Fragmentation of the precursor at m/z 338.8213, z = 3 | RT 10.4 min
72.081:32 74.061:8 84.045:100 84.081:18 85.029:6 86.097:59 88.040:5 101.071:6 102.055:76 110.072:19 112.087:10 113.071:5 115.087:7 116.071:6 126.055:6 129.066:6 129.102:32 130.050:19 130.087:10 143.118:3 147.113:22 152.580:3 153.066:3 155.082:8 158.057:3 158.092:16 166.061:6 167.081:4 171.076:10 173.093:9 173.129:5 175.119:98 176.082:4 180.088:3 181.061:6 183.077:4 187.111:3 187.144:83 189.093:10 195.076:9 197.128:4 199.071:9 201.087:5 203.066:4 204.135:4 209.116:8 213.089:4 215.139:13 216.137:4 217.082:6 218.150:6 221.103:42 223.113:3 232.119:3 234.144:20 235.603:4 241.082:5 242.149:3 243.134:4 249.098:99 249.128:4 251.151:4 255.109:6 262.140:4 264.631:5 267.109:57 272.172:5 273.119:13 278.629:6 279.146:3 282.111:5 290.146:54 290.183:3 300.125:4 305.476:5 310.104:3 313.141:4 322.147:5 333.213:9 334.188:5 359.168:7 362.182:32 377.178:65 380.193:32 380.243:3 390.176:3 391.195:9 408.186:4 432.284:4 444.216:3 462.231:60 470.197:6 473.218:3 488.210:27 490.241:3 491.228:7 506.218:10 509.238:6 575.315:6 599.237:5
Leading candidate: EHLEESDR
Confidence: 99%
Close rivals: none in contention
Calculated mass: 1013.4414 Da
Matched intensity: 57%
Cleavages seen: 6 of 7
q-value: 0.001
Organism: Caenorhabditis elegans
Assignments: [(84.045, "immonium E-H2O"), (86.097, "immonium L/I"), (88.040, "immonium D"), (102.055, "a1"), (110.072, "immonium H"), (112.087, "immonium R-NH3"), (158.092, "y1-NH3"), (175.119, "y1"), (180.088, "y3-H2O 2+"), (189.093, "y3 2+"), (199.071, "int ES-H2O"), (203.066, "int SD"), (215.139, "int LE-CO"), (217.082, "int ES"), (243.134, "int LE"), (249.098, "b2-H2O"), (251.151, "int HL"), (267.109, "b2"), (273.119, "y2-NH3"), (290.146, "y2"), (359.168, "y3-H2O"), (362.182, "b3-H2O"), (377.178, "y3"), (380.193, "b3"), (488.210, "y4-H2O"), (491.228, "b4-H2O"), (506.218, "y4"), (509.238, "b4")]

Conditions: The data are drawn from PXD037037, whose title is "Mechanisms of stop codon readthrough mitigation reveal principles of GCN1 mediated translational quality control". Organisms in this study: Caenorhabditis elegans and Homo sapiens. Peptides were generated by digestion with trypsin. The instrument in this experiment was Q Exactive HF; ions were fragmented by HCD.